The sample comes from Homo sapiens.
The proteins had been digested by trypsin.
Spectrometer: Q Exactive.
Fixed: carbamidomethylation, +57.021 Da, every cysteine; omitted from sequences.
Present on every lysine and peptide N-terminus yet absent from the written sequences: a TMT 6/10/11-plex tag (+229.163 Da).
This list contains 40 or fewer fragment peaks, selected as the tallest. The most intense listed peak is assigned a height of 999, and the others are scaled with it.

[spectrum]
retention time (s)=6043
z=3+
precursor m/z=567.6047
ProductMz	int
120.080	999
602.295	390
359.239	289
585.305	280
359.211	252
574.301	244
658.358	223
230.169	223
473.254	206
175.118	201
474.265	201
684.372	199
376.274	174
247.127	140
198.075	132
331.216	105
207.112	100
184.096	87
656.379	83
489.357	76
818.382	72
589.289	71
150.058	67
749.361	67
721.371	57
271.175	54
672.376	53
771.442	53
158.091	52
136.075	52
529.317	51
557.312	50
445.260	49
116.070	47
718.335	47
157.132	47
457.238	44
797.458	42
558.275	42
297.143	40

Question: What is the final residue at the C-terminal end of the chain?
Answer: The residue is arginine (R).

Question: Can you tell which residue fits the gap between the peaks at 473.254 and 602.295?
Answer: Observed 129.041, residue mass 129.043, matched to glutamate (E).

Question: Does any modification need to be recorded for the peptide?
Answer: Yes, the peptide bears deamidation on N9.

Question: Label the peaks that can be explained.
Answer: 120.080 -> imm(F) | 158.091 -> y1-17 | 175.118 -> y1 | 230.169 -> tag ion | 271.175 -> y2-17 | 331.216 -> a1 | 359.211 -> b1 | 359.239 -> y3 | 445.260 -> a2 | 457.238 -> y4-17 | 473.254 -> b2 | 474.265 -> y4 | 574.301 -> a3 | 589.289 -> y5 | 602.295 -> b3 | 718.335 -> y6 | 721.371 -> a4 | 749.361 -> b4 | 818.382 -> b5-18

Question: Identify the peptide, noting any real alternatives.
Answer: {"ENEFSFEDN[Deamidated]AIR": "99%"}